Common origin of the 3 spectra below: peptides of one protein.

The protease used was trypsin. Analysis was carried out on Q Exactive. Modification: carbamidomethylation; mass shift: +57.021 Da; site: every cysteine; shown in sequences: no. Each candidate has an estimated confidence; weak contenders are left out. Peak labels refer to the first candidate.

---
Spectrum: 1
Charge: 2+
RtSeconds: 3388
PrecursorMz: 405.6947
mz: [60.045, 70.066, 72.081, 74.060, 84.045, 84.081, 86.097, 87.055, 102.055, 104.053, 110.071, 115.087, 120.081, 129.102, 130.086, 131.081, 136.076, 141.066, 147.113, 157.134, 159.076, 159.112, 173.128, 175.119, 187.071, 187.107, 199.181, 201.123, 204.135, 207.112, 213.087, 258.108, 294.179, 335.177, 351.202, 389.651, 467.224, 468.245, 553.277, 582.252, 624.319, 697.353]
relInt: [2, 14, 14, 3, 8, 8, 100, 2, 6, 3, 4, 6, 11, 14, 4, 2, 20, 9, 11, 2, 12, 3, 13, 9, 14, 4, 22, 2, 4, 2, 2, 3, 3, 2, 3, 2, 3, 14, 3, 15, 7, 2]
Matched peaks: 84.081: imm K-NH3 | 104.053: imm M | 120.081: imm F | 129.102: y1-H2O | 130.086: y1-NH3 | 147.113: y1 | 159.076: a2 | 187.071: b2 | 187.107: y2-NH3 | 204.135: y2 | 258.108: b3 | 351.202: y3 | 553.277: y5 | 624.319: y6
What it could be:
* ADAAMFGK [near certain]

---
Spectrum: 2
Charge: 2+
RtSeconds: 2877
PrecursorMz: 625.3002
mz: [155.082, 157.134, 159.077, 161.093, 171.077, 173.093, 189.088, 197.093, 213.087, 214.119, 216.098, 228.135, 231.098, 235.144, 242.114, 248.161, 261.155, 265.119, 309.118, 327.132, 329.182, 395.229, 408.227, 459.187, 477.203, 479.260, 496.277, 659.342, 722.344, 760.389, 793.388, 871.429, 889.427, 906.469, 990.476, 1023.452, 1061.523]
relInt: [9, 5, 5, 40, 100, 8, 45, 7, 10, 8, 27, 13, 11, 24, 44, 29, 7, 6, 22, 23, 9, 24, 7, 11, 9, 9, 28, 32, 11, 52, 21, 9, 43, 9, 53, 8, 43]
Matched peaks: 155.082: int. TA-H2O | 161.093: a2 | 171.077: b2-H2O | 173.093: int. TA | 189.088: b2 | 213.087: int. TE-H2O | 231.098: int. TE | 242.114: b3-H2O | 248.161: y2 | 265.119: int. TY | 395.229: y3 | 496.277: y4 | 659.342: y5 | 760.389: y6 | 871.429: y7-H2O | 889.427: y7 | 990.476: y8 | 1061.523: y9
What it could be:
* STATETYTFTK [near certain]

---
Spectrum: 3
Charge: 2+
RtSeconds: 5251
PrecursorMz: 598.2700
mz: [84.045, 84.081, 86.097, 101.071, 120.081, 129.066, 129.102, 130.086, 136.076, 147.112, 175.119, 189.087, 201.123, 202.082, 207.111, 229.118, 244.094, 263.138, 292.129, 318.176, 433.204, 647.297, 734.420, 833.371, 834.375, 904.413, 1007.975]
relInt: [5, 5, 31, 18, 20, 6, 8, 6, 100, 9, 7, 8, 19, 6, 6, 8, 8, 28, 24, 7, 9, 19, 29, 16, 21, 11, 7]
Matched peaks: 84.081: imm K-NH3 | 101.071: a2 | 129.066: b2 | 129.102: y1-H2O | 130.086: y1-NH3 | 136.076: imm Y | 147.112: y1 | 292.129: b3 | 318.176: y3 | 433.204: y4 | 647.297: y6 | 833.371: y7 | 904.413: y8
What it could be:
* GAYAWDVDGNK [near certain]

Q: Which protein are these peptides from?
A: glutamate-1-semialdehyde 2,1-aminomutase (THAPS_258111, B5YMQ0, Thalassiosira pseudonana).

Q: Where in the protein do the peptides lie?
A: STATETYTFTK (33-43), GAYAWDVDGNK (81-91), ADAAMFGK (413-420).

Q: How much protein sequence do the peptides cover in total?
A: They cover 30 of 465 residues (6%).